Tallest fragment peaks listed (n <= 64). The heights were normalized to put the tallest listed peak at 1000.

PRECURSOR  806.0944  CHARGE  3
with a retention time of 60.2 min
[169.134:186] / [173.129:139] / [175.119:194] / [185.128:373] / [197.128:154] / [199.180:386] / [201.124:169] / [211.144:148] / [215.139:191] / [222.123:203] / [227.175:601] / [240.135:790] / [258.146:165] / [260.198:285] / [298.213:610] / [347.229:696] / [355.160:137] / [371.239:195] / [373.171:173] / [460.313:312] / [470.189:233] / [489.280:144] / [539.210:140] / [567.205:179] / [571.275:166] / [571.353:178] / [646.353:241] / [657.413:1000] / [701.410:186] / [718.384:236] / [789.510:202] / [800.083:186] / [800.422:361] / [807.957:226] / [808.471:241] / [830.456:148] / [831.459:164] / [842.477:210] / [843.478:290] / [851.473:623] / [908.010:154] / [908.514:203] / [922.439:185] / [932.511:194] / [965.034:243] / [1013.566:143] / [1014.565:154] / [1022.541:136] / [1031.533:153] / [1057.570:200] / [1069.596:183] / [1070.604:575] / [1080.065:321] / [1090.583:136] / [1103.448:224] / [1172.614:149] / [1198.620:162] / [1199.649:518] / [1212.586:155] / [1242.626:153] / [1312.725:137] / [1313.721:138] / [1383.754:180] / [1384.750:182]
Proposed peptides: {"EKDDNLSGEDIREGLTAIISIK": "99%"}
Elemental formula: C102H174N28O39
Precursor mass error: +5.0 ppm
Bonds covered: 11 of 21
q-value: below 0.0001
Ions assigned:
657.413 y12^2
240.135 b2-18
347.229 y3
851.473 y16^2
298.213 int. AII
227.175 int. II
199.180 int. II-28
185.128 int. AI
800.422 p-17^3
1080.065 y20^2
460.313 y4
260.198 y2
965.034 y18^2
470.189 b4-18
807.957 y15^2
1103.448 b10
842.477 y16-18^2
908.514 y17^2 M+1
215.139 int. LT
800.083 p-18^3
922.439 b17^2
373.171 b3
201.124 int. LS
258.146 b2
197.128 int. LT-18
908.010 y17^2
173.129 int. LS-28
355.160 b3-18
1022.541 y19^2

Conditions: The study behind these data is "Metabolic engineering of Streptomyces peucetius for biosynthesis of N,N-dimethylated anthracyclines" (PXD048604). This one is from Streptomyces peucetius subsp. caesius. Enzyme: trypsin. Setup: Q Exactive HF, HCD.